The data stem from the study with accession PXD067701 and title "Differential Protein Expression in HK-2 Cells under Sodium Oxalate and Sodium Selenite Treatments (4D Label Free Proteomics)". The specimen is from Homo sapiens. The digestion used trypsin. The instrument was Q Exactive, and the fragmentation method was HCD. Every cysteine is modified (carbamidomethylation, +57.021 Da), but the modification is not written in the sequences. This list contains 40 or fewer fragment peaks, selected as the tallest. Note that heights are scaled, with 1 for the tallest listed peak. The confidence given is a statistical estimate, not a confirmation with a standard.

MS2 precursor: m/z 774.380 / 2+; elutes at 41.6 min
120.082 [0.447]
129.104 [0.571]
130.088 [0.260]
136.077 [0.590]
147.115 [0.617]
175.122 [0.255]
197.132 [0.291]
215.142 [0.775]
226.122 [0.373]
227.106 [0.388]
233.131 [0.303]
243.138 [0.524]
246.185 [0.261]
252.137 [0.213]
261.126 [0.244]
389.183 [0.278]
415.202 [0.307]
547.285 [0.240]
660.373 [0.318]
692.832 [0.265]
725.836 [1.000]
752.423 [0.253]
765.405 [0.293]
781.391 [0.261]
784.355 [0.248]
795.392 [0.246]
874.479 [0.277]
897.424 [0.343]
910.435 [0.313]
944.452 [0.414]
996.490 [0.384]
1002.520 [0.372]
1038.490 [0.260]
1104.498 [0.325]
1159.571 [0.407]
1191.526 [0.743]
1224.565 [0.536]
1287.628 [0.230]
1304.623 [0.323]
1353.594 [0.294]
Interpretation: YPQYVIEYTEDK
Estimated confidence: very strong, 99%
Monoisotopic mass: 1546.7191 Da; Matched intensity: 33%; Cleavages seen: 7 of 11; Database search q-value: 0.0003; Source protein: Zinc finger CCCH-type antiviral protein 1 (ZC3HAV1, Q7Z2W4); Position in protein: 886-897; Protein's organism: Homo sapiens; Neutral mass: 1546.745 Da; Order taken from the database: E7-D11
Assigned peaks: 129.104 = y1-H2O | 130.088 = y1-NH3 | 136.077 = imm(Y) | 147.115 = y1 | 233.131 = a2 | 261.126 = b2 | 389.183 = b3 | 692.832 = y11^2+ | 784.355 = y6 | 897.424 = y7 | 996.490 = y8 | 1038.490 = b8-H2O | 1159.571 = y9 | 1287.628 = y10